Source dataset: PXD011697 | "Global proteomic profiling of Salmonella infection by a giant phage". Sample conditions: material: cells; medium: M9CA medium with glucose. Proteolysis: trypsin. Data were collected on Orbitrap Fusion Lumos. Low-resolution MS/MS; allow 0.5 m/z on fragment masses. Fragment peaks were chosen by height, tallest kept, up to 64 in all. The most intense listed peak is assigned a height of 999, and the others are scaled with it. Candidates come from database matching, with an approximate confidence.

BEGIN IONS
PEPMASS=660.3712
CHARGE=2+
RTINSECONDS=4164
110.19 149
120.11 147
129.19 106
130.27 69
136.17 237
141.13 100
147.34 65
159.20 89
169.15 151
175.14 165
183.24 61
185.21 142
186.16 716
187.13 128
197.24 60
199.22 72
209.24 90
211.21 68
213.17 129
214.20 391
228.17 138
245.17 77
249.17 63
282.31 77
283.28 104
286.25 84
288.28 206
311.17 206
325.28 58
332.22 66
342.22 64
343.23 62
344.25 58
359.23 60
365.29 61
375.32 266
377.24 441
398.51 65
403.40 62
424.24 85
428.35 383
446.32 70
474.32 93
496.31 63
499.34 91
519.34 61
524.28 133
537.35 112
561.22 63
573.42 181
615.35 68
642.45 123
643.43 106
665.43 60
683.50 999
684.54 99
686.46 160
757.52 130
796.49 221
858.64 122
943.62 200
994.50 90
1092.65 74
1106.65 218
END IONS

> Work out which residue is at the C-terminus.
Lysine, i.e. K.

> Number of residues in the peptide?
It contains 12 residues.

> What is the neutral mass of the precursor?
Using (m/z − 1.00728) × 2, the mass is 1318.728 Da.

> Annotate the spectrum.
y1+ +K 147.34; y4+ +PAL 428.35; y5+ +A 499.34; y7+ +PS 683.50; y7++ 342.22; y8+ +I 796.49; y9+ +F 943.62; y10+ +Y 1106.65; b2+ +NV 214.20; b3+ +Y 377.24; b4+ +F 524.28; y1-H2O+ 129.19; y7-H2O+ 665.43; b2-NH3+ 197.24; b3-H2O+ 359.23; a2+ 186.16; a4+ 496.31; immonium F 120.11; immonium Y 136.17; y7+ iso1 684.54

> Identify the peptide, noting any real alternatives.
NVYFIPSAPALK, probability 99%

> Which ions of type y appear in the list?
y1, y4, y5, y7, y8, y9 and y10.

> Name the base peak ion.
That peak, m/z 683.50, is y7+: the last 7 residues (PSAPALK), charge 1+.

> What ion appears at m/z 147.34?
The signal at m/z 147.34 corresponds to y1+, namely the last residue (K), charge 1+.

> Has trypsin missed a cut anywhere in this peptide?
Zero.